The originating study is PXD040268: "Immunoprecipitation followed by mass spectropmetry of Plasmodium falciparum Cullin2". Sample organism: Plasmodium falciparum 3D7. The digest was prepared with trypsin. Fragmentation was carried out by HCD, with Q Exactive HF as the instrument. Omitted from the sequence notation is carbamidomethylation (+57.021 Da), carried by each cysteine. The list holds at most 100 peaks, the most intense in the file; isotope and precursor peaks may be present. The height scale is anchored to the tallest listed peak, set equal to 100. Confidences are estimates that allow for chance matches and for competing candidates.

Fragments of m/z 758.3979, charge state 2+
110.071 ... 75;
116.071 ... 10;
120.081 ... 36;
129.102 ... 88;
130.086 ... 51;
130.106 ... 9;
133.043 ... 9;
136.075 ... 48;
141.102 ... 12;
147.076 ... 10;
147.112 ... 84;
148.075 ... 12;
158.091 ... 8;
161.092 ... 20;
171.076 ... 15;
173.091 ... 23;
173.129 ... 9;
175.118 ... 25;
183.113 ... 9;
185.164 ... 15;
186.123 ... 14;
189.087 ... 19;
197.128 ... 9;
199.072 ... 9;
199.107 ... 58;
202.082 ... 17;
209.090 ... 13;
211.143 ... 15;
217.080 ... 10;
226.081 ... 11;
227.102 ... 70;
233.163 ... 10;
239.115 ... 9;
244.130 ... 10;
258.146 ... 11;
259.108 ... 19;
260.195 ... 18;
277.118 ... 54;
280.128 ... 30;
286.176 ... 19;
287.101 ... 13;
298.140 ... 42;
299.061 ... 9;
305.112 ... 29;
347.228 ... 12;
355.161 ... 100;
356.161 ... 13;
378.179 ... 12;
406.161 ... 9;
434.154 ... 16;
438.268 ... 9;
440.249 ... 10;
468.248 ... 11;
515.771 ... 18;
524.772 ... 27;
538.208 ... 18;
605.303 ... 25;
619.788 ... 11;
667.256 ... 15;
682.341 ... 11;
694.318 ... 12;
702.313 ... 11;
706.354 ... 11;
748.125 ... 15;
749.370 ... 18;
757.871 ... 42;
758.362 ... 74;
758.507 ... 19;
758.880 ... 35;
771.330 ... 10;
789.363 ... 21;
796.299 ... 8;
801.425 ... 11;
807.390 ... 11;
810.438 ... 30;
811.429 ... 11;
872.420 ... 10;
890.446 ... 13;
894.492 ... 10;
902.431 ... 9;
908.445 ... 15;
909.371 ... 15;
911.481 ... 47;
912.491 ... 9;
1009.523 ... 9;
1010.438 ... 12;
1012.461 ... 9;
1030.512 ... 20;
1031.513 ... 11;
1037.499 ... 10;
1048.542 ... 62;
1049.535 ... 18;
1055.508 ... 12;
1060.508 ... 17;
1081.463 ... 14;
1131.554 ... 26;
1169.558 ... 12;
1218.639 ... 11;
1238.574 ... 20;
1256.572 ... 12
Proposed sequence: (+26.02)-EAAGIHTTTFNSIK
Est. probability: 80%
Neutral mass: 1514.781 Da
Ions assigned:
- 355.161: b4
- 129.102: y1-H2O
- 147.112: y1
- 110.071: imm. H
- 227.102: b2
- 1048.542: y9
- 199.107: a2
- 130.086: y1-NH3
- 911.481: y8
- 298.140: b3
- 120.081: imm. F
- 280.128: b3-H2O
- 810.438: y7
- 524.772: y9²⁺
- 605.303: b6
- 1238.574: b12-H2O
- 515.771: y9-H2O²⁺
- 260.195: y2
- 202.082: int NS
- 908.445: b9
- 356.161: b4 isotope
- 209.090: b2-H2O
- 890.446: b9-H2O
- 1055.508: b10
- 1256.572: b12
- 347.228: y3
- 1169.558: b11
- 468.248: b5
- 706.354: b7
- 1218.639: y11
- 619.788: b12-H2O²⁺
- 807.390: b8
- 440.249: a5
- 1037.499: b10-H2O
- 239.115: int HT
- 912.491: y8 isotope
- 130.106: y1-H2O isotope